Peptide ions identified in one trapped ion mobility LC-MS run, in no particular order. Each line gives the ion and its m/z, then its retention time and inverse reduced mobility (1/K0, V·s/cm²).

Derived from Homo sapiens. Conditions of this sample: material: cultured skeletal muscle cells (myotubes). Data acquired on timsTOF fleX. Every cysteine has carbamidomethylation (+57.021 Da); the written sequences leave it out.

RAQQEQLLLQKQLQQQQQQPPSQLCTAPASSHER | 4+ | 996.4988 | 25.5 min | 0.974
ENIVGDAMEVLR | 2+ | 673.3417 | 42.8 min | 0.857
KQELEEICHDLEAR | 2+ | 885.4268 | 21.8 min | 0.993
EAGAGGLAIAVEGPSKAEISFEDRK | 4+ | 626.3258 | 30.3 min | 0.867
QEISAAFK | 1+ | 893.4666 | 15.5 min | 1.234
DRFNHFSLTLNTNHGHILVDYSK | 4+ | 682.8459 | 28.9 min | 0.857
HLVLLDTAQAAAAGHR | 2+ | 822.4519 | 24.1 min | 1.027
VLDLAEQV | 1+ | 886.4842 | 32.9 min | 1.250
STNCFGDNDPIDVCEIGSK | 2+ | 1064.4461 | 30.5 min | 1.060
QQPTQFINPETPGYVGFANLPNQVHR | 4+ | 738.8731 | 38.7 min | 0.941
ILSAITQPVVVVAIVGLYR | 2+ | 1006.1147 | 59.5 min | 1.109
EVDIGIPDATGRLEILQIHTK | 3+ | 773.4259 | 40.8 min | 0.931
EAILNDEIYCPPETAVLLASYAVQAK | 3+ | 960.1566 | 57.0 min | 1.054
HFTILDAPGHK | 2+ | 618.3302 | 16.1 min | 0.859
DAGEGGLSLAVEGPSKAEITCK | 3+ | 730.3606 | 27.8 min | 0.913
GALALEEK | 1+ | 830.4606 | 13.7 min | 1.207
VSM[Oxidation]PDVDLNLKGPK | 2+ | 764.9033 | 22.2 min | 0.955
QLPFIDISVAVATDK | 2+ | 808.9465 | 50.1 min | 0.965
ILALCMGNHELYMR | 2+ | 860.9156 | 32.0 min | 1.045
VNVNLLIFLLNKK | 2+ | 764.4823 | 49.8 min | 0.994
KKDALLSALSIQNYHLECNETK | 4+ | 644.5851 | 29.8 min | 0.852
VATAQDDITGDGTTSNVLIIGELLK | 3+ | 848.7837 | 54.3 min | 0.945
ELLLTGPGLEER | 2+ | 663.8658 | 31.7 min | 0.886
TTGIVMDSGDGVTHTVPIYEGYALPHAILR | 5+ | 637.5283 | 42.1 min | 0.862
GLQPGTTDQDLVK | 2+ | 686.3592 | 19.1 min | 0.925
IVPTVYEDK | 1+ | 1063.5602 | 17.3 min | 1.274
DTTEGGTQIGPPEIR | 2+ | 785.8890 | 23.7 min | 0.912
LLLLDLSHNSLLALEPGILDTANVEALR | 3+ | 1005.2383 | 60.5 min | 0.953
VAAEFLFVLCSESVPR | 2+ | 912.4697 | 51.5 min | 1.008
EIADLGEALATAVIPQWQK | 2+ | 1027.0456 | 56.2 min | 1.091
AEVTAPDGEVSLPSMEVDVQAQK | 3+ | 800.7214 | 36.2 min | 0.896
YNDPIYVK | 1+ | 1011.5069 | 17.8 min | 1.273